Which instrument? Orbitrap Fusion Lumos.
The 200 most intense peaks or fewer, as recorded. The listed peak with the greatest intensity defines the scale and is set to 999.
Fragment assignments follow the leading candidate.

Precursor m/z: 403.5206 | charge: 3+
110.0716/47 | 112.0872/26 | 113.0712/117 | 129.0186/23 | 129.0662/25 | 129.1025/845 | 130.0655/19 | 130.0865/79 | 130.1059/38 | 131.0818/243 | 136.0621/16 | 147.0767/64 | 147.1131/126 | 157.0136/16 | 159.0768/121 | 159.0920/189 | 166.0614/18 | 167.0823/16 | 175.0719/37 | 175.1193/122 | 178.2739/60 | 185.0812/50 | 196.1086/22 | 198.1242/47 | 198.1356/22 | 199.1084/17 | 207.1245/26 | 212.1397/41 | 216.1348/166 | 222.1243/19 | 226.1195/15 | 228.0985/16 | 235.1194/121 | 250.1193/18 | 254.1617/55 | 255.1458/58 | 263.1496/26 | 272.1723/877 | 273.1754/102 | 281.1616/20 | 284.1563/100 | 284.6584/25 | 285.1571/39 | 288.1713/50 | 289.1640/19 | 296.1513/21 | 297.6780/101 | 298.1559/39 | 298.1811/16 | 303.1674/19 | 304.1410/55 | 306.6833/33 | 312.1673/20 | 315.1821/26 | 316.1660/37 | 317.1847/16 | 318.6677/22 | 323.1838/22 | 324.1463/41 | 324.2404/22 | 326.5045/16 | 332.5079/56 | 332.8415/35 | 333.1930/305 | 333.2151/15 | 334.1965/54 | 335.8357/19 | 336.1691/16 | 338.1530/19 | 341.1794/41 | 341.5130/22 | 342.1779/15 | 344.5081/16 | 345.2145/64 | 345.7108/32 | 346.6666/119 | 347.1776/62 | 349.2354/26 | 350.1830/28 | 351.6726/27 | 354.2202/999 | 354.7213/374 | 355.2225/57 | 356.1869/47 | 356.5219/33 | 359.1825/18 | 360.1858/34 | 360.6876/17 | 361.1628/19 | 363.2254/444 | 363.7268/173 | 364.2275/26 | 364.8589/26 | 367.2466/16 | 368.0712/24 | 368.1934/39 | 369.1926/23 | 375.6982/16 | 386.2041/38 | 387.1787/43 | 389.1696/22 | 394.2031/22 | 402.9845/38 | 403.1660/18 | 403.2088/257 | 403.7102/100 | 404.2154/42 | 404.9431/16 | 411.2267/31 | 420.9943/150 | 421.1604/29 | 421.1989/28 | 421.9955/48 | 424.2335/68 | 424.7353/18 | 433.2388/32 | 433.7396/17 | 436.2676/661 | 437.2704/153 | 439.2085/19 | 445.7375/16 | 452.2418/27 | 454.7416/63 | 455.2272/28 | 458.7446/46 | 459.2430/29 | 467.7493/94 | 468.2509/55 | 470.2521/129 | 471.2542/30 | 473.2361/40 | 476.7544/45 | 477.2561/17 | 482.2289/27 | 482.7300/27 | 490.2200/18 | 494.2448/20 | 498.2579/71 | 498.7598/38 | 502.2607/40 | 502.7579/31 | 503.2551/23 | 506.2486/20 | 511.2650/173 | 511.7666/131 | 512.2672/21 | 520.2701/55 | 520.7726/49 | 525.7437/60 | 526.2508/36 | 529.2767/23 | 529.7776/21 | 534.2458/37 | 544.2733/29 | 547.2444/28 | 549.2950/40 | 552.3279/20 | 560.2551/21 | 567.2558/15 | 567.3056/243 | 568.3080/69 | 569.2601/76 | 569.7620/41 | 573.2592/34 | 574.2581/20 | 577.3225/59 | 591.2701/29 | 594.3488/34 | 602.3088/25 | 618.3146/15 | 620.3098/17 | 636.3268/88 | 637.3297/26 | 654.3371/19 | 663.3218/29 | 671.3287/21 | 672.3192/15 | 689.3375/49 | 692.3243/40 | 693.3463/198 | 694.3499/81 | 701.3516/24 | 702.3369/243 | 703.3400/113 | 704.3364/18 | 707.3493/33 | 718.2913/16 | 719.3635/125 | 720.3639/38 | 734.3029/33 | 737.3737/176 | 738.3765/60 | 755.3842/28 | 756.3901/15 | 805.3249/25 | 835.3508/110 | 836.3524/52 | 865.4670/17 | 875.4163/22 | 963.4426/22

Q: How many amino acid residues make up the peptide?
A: A total of 10 residues.

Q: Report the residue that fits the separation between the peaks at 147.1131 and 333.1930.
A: A residue mass of 186.0793, that of tryptophan (W), matches the observed gap of 186.0799.

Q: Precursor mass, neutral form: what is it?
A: Using (m/z − 1.00728) × 3, the mass is 1207.540 Da.

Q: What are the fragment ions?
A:
- 110.0716: immonium H
- 129.1025: y1-18
- 130.0865: y1-17
- 130.1059: y1-18 M+1
- 131.0818: a2
- 147.1131: y1
- 159.0768: b2
- 159.0920: immonium W
- 228.0985: b3-18
- 284.1563: y4^2
- 284.6584: y4^2 M+1
- 285.1571: int SSK-18
- 303.1674: int SSK
- 315.1821: y2-18
- 316.1660: y2-17
- 317.1847: int SKT
- 318.6677: y5-98^2
- 333.1930: y2
- 334.1965: y2 M+1
- 404.2154: int SSKT
- 421.1989: int PHW
- 433.2388: y7-98^2
- 433.7396: y7-98^2 M+1
- 452.2418: y3-18
- 470.2521: y3
- 471.2542: y3 M+1
- 476.7544: y8-98^2
- 477.2561: y8-98^2 M+1
- 482.2289: y7^2
- 482.7300: y7^2 M+1
- 520.2701: y9-98^2
- 520.7726: y9-98^2 M+1
- 525.7437: y8^2
- 526.2508: y8^2 M+1
- 544.2733: b6-98
- 549.2950: y4-18
- 560.2551: y9-18^2
- 567.3056: y4
- 568.3080: y4 M+1
- 569.2601: y9^2
- 569.7620: y9^2 M+1
- 636.3268: y5-98
- 637.3297: y5-98 M+1
- 734.3029: y5
- 737.3737: y6-98
- 738.3765: y6-98 M+1
- 835.3508: y6
- 836.3524: y6 M+1
- 865.4670: y7-98
- 963.4426: y7

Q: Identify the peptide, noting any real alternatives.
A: ASSKTS[+79.9663]PHWK
ID confidence: 95%

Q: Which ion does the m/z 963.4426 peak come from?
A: That peak, m/z 963.4426, is y7: the last 7 residues (KTSPHWK), charge 1+.

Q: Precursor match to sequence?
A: The m/z calculates to 403.5202, so the error is +1.1 ppm.